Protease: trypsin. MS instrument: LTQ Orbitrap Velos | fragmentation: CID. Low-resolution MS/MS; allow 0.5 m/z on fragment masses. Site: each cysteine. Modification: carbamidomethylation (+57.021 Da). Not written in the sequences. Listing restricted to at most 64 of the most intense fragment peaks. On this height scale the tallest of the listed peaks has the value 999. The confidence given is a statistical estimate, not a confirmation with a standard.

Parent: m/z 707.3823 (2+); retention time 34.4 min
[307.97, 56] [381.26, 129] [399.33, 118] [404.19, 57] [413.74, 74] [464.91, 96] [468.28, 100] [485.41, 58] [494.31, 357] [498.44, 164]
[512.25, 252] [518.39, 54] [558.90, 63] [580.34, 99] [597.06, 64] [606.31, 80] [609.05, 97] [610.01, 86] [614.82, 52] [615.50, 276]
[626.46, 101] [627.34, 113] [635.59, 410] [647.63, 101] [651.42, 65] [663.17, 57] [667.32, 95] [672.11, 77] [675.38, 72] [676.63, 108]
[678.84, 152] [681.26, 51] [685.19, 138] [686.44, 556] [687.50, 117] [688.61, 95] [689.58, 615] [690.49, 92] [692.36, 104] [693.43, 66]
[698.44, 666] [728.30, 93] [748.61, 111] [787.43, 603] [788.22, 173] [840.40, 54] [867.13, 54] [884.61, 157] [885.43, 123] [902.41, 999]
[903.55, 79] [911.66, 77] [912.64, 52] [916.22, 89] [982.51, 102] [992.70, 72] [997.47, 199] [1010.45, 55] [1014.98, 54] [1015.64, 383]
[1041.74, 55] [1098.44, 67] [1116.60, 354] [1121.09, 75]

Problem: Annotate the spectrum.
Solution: y3 at 404.19, y4 at 518.39, y6 at 686.44, y7 at 787.43, y8 at 902.41, y9 at 1015.64, y10 at 1116.60, y10++ at 558.90, y11++ at 615.50, b4 at 399.33, b5 at 512.25, b6 at 627.34, b7 at 728.30, b10 at 1010.45, y9-H2O at 997.47, y10-H2O at 1098.44, b4-H2O at 381.26, b5-H2O at 494.31, b10-H2O at 992.70, parent-H2O++ at 698.44, y6 13C at 687.50, y8 13C at 903.55

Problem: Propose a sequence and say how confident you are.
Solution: IALTIDTPANQEK [confident, 99%]